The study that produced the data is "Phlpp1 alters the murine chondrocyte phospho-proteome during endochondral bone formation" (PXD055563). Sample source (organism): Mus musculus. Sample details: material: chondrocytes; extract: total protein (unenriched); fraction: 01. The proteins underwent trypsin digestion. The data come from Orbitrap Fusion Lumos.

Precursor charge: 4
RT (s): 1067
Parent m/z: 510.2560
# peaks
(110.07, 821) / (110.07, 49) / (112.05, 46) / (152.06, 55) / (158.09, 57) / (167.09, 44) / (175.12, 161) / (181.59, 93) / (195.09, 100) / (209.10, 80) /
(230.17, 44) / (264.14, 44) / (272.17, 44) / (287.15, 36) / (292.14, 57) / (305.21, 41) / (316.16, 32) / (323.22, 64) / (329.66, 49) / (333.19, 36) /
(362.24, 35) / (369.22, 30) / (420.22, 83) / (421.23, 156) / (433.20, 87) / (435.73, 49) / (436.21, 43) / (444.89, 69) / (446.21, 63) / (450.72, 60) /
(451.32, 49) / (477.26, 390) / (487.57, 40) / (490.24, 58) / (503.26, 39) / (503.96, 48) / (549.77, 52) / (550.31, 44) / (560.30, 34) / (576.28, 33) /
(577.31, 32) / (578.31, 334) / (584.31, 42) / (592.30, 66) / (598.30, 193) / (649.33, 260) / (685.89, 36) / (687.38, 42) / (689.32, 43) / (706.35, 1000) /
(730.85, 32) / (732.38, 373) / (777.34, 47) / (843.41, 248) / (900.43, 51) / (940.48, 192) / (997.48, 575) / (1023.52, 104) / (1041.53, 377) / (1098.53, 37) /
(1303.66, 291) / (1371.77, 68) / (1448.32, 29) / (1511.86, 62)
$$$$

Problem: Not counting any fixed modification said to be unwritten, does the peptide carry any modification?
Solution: Yes, as follows: a TMTpro tag on the N-terminus.

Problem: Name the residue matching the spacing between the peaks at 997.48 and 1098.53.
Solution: A difference of 101.05 is observed; it matches threonine (T), residue mass 101.05.

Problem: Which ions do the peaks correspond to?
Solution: y8 706.35, imm. H 110.07, y11 997.48, b2 477.26, b8 1041.53, b5 732.38, b3 578.31, y7 649.33, y9 843.41, b10²⁺ 598.30, b7 940.48, y1 175.12, b8-H2O 1023.52, int(GH) 195.09, y4 420.22, int(HA) 209.10, b11³⁺ 444.89, y6 592.30, y10²⁺ 450.72, y11-H2O²⁺ 490.24, int(PGH) 292.14, y1-NH3 158.09, y12²⁺ 549.77, y10 900.43, a3 550.31, int(GH-CO) 167.09, y8-NH3 689.32, y14³⁺ 436.21, tag ion 305.21, y16³⁺ 487.57, y5-H2O 503.26, y12 1098.53, y3 333.19, b1 362.24, b3-H2O 560.30, y13-H2O²⁺ 576.28, y16²⁺ 730.85, y3-NH3 316.16

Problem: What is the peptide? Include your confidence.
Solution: (tmtpro)-GDTPGHATPGHGGATSSAR [0.99]

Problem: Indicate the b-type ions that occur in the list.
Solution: b1, b2, b3, b5, b7, b8, b10 and b11.

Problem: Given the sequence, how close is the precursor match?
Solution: Expected m/z 510.2560; deviation 0.0 ppm.